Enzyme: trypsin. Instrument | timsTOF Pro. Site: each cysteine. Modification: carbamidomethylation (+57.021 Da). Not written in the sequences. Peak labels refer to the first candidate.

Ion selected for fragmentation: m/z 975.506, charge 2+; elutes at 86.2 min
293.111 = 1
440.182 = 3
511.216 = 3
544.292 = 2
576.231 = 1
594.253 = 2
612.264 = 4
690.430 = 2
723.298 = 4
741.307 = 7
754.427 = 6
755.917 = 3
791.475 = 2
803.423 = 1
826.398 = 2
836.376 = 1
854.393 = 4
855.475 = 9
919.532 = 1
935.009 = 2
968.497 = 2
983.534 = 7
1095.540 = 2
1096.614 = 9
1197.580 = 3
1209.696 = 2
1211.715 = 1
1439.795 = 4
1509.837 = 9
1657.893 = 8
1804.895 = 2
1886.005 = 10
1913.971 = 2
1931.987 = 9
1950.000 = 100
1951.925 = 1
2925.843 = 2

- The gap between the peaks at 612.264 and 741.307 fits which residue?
  The spacing of 129.043 matches glutamate (E), whose residue mass is 129.043.

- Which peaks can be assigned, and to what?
  y4 at 544.292; y6 at 754.427; y7 at 855.475; y8 at 983.534; y9 at 1096.614; y10 at 1209.696; y12 at 1439.795; y13++ at 755.917; y14 at 1657.893; b2 at 293.111; b3 at 440.182; b4 at 511.216; b5 at 612.264; b6 at 741.307; b7 at 854.393; b9 at 1095.540; y6-CH4SO at 690.430; y7-CH4SO at 791.475; y8-CH4SO at 919.532; b5-H2O at 594.253; b6-H2O at 723.298; b7-H2O at 836.376; a7 at 826.398; prec at 1950.000

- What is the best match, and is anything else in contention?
  YEFATEILQTPIHLM[+15.9949]K - 99%